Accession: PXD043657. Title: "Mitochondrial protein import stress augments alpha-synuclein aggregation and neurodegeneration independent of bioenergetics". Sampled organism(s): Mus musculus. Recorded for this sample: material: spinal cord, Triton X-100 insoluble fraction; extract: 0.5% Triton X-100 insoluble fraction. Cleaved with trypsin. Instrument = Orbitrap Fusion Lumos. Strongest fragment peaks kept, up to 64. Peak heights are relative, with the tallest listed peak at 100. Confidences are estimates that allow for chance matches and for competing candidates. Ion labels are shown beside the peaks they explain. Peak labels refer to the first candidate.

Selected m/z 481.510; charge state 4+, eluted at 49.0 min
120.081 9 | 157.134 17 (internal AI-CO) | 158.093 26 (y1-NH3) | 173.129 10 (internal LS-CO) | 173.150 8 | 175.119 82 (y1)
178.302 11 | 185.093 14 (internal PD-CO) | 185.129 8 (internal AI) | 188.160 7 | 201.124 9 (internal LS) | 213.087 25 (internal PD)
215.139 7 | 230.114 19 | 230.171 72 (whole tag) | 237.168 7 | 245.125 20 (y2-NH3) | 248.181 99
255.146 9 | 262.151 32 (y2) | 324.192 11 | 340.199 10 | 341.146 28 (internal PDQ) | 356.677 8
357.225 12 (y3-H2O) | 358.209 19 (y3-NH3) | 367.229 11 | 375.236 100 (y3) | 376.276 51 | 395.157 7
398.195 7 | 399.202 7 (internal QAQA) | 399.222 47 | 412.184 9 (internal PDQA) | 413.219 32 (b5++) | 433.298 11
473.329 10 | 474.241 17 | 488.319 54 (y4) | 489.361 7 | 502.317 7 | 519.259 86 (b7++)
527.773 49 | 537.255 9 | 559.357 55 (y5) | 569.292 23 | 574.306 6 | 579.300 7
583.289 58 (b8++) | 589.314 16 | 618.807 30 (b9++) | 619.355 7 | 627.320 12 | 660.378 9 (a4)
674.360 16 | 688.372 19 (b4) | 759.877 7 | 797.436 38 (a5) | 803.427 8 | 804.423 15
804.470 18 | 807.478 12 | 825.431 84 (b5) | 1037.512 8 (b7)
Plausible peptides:
* [+229.1629]-LESEHPDQAQAILSR, 0.99
Modifications: a TMT 6/10/11-plex tag on the N-terminus | Formula: C79[13C]4H136N23[15N]O28 | Bonds covered: 10 of 14 | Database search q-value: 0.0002 | Protein match: Spectrin beta chain, non-erythrocytic 1 (Sptbn1, Q62261) | Location: 1022-1036